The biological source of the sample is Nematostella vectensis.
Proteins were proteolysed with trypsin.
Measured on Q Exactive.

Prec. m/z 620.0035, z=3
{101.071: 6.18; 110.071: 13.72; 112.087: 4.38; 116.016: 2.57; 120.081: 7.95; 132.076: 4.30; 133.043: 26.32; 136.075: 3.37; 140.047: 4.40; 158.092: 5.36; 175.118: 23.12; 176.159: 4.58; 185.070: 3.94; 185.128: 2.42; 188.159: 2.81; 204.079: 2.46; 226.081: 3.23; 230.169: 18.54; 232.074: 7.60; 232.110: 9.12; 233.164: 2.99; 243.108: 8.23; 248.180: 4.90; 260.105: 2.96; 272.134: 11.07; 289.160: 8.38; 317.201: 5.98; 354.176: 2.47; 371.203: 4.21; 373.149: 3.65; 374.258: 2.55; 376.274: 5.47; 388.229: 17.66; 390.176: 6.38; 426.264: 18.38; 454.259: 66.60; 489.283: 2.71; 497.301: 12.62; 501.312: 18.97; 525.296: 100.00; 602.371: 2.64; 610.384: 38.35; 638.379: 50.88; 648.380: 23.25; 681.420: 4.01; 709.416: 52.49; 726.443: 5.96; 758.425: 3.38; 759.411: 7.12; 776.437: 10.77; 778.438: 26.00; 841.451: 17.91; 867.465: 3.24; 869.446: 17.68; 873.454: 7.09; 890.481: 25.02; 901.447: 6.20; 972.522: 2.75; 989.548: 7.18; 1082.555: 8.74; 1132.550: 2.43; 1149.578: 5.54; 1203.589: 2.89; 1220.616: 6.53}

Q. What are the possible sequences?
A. (tmt)-SHAIAC(cam)VNQFIVNR
Confidence in the match: 99%
Other possibilities: none

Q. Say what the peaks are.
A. 525.30 = b3+; 454.26 = b2+; 709.42 = b5+; 638.38 = b4+; 610.38 = a4+; 133.04 = C(cam) immonium; 890.48 = y7+; 648.38 = y5+; 175.12 = y1+; 501.31 = y4+; 230.17 = cleaved tag; 426.26 = a2+; 841.45 = a6+; 869.45 = b6+; 388.23 = y3+; 110.07 = H immonium; 497.30 = a3+; 272.13 = y2-NH3+; 776.44 = y6+; 232.11 = int(C(cam)V-CO); 1082.56 = b8+; 289.16 = y2+; 243.11 = int(NQ); 120.08 = F immonium; 232.07 = int(AC(cam)); 989.55 = y8+; 759.41 = y6-NH3+; 873.45 = y7-NH3+; 1220.62 = y10+; 390.18 = int(NQF); 101.07 = Q immonium; 317.20 = b1+; 1149.58 = y9+; 158.09 = y1-NH3+; 112.09 = R-NH3 immonium; 371.20 = y3-NH3+; 681.42 = a5+; 260.11 = int(C(cam)V); 1203.59 = y10-NH3+; 972.52 = y8-NH3+; 204.08 = int(AC(cam)-CO); 1132.55 = y9-NH3+; 185.13 = int(AI)

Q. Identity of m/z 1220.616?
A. That's y10+ at m/z 1220.616, in other words the last 10 residues (ACVNQFIVNR), charge 1+.

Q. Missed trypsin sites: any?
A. Missed cleavages: none.